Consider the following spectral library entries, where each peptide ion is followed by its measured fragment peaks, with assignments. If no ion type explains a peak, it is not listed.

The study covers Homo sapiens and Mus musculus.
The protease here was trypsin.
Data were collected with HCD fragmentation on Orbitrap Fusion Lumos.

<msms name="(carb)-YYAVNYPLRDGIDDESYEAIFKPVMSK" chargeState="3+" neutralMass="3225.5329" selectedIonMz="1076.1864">
<mz>179.082 207.077 234.145 276.171 365.186 370.140 441.177 540.246 543.295 561.307 654.288 689.402 817.351 836.469 949.552 1020.588 1149.628 1150.633 1205.597 1206.098 1287.132 1287.632 1312.692 1313.690 1344.151 1393.683 1394.186 1399.716</mz>
<intensity>0.37 0.23 0.19 0.10 0.17 0.86 1.00 0.29 0.08 0.88 0.08 0.25 0.15 0.46 0.24 0.31 0.20 0.22 0.18 0.38 0.09 0.20 0.12 0.13 0.12 0.09 0.29 0.10</intensity>
<ion>"a1" "b1" "y2" "internal-FK" "y3" "b2" "b3" "b4" "y5-18" "y5" "b5" "y6" "b6" "y7" "y8" "y9" "y10" "y10 iso1" "y21^2" "y21^2 iso1" "y22^2" "y22^2 iso1" "y11" "y11 iso1" "y23^2" "y24^2" "y24^2 iso1" "y12"</ion>
</msms>
P(correct): 90%